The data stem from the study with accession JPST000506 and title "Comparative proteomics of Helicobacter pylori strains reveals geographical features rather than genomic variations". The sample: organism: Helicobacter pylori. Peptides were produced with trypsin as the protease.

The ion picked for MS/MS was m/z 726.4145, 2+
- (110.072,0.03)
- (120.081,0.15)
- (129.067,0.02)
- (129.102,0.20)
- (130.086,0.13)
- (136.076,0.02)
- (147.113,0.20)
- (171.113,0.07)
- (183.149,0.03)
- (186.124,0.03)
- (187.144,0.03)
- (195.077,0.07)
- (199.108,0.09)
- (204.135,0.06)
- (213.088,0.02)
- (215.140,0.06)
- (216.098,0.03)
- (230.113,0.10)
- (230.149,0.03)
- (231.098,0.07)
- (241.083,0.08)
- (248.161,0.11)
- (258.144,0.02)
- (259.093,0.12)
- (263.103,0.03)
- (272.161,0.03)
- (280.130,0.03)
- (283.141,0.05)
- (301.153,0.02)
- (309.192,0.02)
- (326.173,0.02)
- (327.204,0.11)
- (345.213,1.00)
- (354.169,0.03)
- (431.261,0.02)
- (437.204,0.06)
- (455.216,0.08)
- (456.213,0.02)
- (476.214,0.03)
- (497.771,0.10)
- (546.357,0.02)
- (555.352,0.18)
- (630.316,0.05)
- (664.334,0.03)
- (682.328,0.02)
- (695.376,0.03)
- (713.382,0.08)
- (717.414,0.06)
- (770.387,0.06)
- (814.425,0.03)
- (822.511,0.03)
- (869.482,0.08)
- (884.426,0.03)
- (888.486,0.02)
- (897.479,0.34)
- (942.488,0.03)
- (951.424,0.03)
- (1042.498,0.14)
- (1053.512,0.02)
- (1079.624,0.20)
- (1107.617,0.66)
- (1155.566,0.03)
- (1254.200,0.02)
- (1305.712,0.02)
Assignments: 129.102 -> y1-H2O, 130.086 -> y1-NH3, 147.113 -> y1, 171.113 -> internal PT-CO, 199.108 -> internal PT, 230.149 -> y2-H2O, 248.161 -> y2, 327.204 -> y3-H2O, 345.213 -> y3, 456.213 -> b5-H2O, 497.771 -> b10^2, 546.357 -> y10^2, 555.352 -> y5, 630.316 -> b6, 717.414 -> precursor-H2O^2, 822.511 -> y8, 869.482 -> a9, 897.479 -> b9, 1079.624 -> a11, 1107.617 -> b11, 1305.712 -> b13
Top candidate: SGSEIRGPIPLPTK
Confidence in the match: confident, 99%
Not ruled out: none
Chemical formula: C64H110N18O20 | Precursor mass error: +0.0 ppm | Share of listed intensity explained: 65% | Cleavages seen: 7 of 13 | Source protein: Small ribosomal subunit protein uS10 (rpsJ, P66328) | Residues: 30-43 | Measured neutral mass: 1450.814 Da | Order taken from the database: S1-E4, I5-R6, G7-I9